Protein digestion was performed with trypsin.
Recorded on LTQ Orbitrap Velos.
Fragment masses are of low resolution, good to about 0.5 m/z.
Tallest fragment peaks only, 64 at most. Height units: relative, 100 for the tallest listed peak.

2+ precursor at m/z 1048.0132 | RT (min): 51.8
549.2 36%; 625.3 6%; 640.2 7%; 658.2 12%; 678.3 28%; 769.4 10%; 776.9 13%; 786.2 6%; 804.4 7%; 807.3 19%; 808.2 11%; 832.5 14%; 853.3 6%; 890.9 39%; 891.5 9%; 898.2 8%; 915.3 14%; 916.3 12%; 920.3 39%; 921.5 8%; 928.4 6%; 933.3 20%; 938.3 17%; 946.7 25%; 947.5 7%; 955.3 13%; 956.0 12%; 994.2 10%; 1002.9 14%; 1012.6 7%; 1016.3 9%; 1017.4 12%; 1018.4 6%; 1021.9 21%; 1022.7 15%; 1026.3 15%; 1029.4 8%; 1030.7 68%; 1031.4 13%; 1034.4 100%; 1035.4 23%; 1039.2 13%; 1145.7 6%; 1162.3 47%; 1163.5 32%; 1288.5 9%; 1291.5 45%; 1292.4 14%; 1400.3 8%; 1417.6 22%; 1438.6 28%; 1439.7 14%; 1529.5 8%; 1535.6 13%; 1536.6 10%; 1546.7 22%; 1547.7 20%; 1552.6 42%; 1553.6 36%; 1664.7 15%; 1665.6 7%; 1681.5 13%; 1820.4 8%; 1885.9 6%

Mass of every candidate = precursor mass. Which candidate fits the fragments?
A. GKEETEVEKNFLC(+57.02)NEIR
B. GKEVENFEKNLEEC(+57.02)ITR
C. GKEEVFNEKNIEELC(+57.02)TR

B; GKEVENFEKNLEEC(+57.02)ITR. For the b and y ions, the match counts are 5 for A, 18 for B and 16 for C.

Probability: 99%
Annotation: y4 = 549.2; b6-NH3 = 640.2; y5 = 678.3; y12(2+) = 776.9; b7-H2O = 786.2; b7 = 804.4; y6 = 807.3; y6 iso1 = 808.2; y13-H2O(2+) = 832.5; y14(2+) = 890.9; b8-H2O = 915.3; y7 = 920.3; y7 iso1 = 921.5; b8 = 933.3; y15(2+) = 955.3; y8-H2O = 1016.3; y8-NH3 = 1017.4; y8-NH3 iso1 = 1018.4; y8 = 1034.4; y8 iso1 = 1035.4; precursor-H2O(2+) = 1039.2; b11 = 1288.5; y10 = 1291.5; y10 iso1 = 1292.4; b12 = 1417.6; y11 = 1438.6; y11 iso1 = 1439.7; b13-NH3 = 1529.5; y12-NH3 = 1535.6; y12-NH3 iso1 = 1536.6; b13 = 1546.7; b13 iso1 = 1547.7; y12 = 1552.6; y12 iso1 = 1553.6; y13-NH3 = 1664.7; y13-NH3 iso1 = 1665.6